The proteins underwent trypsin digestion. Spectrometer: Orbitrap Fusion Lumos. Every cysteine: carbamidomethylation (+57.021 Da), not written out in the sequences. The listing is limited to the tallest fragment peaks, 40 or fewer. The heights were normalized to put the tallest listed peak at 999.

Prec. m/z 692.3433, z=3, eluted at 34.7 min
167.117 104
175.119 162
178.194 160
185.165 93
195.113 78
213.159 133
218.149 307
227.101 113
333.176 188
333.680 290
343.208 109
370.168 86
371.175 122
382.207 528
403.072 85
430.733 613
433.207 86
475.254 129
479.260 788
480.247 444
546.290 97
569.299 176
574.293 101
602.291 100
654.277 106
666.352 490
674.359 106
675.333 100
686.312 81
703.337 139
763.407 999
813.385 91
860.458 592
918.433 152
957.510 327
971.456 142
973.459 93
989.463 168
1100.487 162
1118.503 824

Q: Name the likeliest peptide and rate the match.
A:
1. YSTLHTQSAEPPPPPEPAR (prob. 99%)

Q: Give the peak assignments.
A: internal PP-CO = 167.117; y(1)+ = 175.119; internal PP = 195.113; internal EP = 227.101; y(6)++ = 333.680; y(3)+ = 343.208; y(7)++ = 382.207; y(8)++ = 430.733; y(9)++ = 479.260; y(5)+ = 569.299; a(5)+ = 574.293; b(5)+ = 602.291; y(6)+ = 666.352; b(6)+ = 703.337; y(7)+ = 763.407; b(7)-H2O+ = 813.385; y(8)+ = 860.458; b(8)+ = 918.433; y(9)+ = 957.510; b(9)-H2O+ = 971.456; b(9)+ = 989.463; b(10)-H2O+ = 1100.487; b(10)+ = 1118.503

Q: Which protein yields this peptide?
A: CD99 antigen-like protein 2 (CD99L2, Q8TCZ2), residues 243 to 261.